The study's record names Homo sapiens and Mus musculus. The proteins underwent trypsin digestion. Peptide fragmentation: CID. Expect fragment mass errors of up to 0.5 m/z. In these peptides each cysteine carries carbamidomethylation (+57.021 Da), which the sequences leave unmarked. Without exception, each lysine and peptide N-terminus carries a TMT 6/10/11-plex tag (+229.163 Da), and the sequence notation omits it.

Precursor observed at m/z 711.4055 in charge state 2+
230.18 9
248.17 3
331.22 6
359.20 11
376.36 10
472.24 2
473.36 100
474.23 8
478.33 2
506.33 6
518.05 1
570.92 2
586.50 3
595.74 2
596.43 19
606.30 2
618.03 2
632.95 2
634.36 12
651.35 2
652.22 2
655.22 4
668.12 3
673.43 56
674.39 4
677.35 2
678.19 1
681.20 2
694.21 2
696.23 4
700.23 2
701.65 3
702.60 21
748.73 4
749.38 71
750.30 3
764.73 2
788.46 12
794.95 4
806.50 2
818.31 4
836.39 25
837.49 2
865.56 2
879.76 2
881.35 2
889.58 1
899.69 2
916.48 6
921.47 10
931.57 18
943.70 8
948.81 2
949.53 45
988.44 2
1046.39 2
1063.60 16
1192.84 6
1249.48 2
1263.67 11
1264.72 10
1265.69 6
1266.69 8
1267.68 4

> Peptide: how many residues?
8 residues in total.

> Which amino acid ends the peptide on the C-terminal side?
K, lysine.

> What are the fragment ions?
376.36: y1 +K
473.36: y2 +P
586.50: y3 +I
673.43: y4 +S
788.46: y5 +D
916.48: y6 +Q
1063.60: y7 +F
359.20: b1 +E
506.33: b2 +F
634.36: b3 +Q
749.38: b4 +D
836.39: b5 +S
949.53: b6 +I
818.31: b5-H2O
931.57: b6-H2O
331.22: a1
478.33: a2
921.47: a6
702.60: parent-H2O^2+
474.23: y2 13C
674.39: y4 13C
750.30: b4 13C
837.49: b5 13C

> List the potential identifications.
1) EFQDSIPK (high)